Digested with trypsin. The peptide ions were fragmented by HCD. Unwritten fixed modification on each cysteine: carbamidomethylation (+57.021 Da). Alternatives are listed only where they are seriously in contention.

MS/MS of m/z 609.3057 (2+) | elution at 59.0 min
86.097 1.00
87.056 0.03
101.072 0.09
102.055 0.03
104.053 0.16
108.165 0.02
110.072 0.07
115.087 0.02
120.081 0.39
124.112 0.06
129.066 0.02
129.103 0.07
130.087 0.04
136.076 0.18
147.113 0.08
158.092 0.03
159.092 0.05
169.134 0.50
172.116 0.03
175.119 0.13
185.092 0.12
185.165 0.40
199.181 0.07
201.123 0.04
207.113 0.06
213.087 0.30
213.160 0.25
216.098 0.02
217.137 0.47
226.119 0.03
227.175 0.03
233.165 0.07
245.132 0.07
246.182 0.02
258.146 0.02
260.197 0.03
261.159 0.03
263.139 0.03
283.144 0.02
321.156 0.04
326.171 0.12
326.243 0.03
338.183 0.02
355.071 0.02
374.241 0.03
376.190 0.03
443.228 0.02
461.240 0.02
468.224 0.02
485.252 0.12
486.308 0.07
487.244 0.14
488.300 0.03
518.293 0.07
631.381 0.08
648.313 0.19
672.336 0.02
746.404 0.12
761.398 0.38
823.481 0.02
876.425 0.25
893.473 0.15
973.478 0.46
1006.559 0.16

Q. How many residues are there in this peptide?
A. The peptide is 9 residues long.

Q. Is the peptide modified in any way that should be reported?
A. The answer is no.

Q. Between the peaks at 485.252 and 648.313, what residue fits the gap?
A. The gap is 163.061, which matches tyrosine (Y), residue mass 163.063.

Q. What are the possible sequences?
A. {"IMPDLYFYR": "very high, 99%"}

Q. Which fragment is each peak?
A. 175.119: y1; 338.183: y2; 485.252: y3; 648.313: y4; 761.398: y5; 876.425: y6; 973.478: y7; 487.244: y7^2+; 245.132: b2; 158.092: y1-NH3; 321.156: y2-NH3; 468.224: y3-NH3; 217.137: a2; 185.092: int PD-CO; 213.087: int PD; 326.171: int PDL; 86.097: L/I immonium; 104.053: M immonium; 120.081: F immonium; 136.076: Y immonium

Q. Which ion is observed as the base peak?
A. At m/z 86.097 the ion is L/I immonium, which denotes the immonium ion of leucine or isoleucine.

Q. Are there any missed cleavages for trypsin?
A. It has none.

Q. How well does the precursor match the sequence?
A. We calculate m/z 609.3048, so the error is +1.5 ppm.

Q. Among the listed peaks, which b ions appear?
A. b2.